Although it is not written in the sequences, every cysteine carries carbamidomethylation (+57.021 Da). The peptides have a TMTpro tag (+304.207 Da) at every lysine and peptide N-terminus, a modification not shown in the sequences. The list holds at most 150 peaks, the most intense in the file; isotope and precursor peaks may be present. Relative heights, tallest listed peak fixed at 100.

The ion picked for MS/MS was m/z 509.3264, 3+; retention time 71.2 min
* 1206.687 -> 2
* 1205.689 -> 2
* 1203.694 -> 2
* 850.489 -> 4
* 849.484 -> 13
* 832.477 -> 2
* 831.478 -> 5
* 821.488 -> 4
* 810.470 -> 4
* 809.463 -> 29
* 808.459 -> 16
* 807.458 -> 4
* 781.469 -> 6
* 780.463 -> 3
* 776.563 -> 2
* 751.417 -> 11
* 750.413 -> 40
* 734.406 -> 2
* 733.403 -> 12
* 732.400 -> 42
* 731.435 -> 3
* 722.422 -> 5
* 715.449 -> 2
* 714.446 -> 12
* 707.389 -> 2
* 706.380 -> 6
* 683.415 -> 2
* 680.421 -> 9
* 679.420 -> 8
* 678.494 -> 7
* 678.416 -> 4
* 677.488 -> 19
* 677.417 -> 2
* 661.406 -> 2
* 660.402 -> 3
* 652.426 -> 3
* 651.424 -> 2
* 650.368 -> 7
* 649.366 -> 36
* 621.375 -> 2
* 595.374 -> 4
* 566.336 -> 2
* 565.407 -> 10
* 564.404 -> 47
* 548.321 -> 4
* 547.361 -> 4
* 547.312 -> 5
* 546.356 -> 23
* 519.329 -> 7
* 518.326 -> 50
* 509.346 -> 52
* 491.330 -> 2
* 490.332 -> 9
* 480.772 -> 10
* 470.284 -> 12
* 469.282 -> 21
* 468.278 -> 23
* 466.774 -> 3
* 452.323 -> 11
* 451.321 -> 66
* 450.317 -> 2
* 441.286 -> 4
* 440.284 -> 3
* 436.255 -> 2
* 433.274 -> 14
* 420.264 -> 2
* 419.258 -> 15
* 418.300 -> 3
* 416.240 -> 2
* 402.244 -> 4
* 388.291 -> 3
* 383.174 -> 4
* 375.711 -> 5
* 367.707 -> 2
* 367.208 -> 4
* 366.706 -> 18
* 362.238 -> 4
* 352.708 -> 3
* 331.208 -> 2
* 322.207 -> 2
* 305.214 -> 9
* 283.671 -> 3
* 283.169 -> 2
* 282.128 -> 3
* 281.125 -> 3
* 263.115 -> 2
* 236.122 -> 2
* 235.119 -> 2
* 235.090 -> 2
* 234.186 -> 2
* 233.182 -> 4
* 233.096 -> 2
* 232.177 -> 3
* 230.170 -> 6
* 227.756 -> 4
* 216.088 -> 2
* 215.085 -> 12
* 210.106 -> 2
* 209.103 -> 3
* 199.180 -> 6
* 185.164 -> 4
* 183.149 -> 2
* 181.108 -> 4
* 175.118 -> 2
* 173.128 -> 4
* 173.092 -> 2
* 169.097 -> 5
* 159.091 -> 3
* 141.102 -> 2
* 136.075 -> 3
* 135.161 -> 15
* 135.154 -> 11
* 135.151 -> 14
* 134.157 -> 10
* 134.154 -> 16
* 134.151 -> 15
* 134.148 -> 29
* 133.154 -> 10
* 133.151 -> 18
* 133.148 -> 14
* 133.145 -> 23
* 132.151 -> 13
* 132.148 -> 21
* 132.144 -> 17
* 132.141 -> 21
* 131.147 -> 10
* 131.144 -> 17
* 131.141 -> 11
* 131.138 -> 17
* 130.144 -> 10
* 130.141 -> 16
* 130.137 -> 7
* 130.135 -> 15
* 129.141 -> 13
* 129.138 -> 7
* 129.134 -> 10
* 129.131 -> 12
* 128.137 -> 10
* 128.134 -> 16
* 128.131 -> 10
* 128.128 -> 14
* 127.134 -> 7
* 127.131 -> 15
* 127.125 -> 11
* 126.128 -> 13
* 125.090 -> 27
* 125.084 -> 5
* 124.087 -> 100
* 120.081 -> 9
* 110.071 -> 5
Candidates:
1) YPGQVILK (99%)
Formula: C60[13C]14H122N12[15N]4O17
Precursor mass error: +3.2 ppm
Matched intensity: 53%
Backbone bonds with an ion: 5 of 7
Observed mass: 1524.957 Da
Residues whose order the peaks leave open: P2-Q4
Peak identities: 451.321 is y1, 564.404 is y2, 732.400 is b4-H2O, 750.413 is b4, 134.148 is reporter, 133.145 is reporter, 468.278 is b1, 132.148 is reporter, 132.141 is reporter, 677.488 is y3, 133.151 is reporter, 131.144 is reporter, 132.144 is reporter, 131.138 is reporter, 130.141 is reporter, 128.134 is reporter, 134.154 is reporter, 130.135 is reporter, 134.151 is reporter, 127.131 is reporter, 135.161 is reporter, 128.128 is reporter, 133.148 is reporter, 135.151 is reporter, 132.151 is reporter, 129.141 is reporter, 126.128 is reporter, 849.484 is b5, 129.131 is reporter, 733.403 is b4-H2O 13C, 452.323 is y1 13C, 127.125 is reporter, 751.417 is b4 13C, 131.141 is reporter, 135.154 is reporter, 133.154 is reporter, 565.407 is y2 13C, 130.144 is reporter, 128.137 is reporter, 134.157 is reporter, 131.147 is reporter, 128.131 is reporter, 129.134 is reporter, 305.214 is intact tag, 130.137 is reporter, 678.494 is y3 13C, 127.134 is reporter, 129.138 is reporter, 831.478 is b5-H2O, 850.489 is b5 13C, 821.488 is a5, 440.284 is a1, 136.075 is Imm-Y, 832.477 is b5-H2O 13C, 734.406 is b4-H2O 13C2, 776.563 is y4

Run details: This one is from Homo sapiens. Experimental condition: material: cells. The protein sample was treated with trypsin for digestion. Method used for fragmentation: HCD.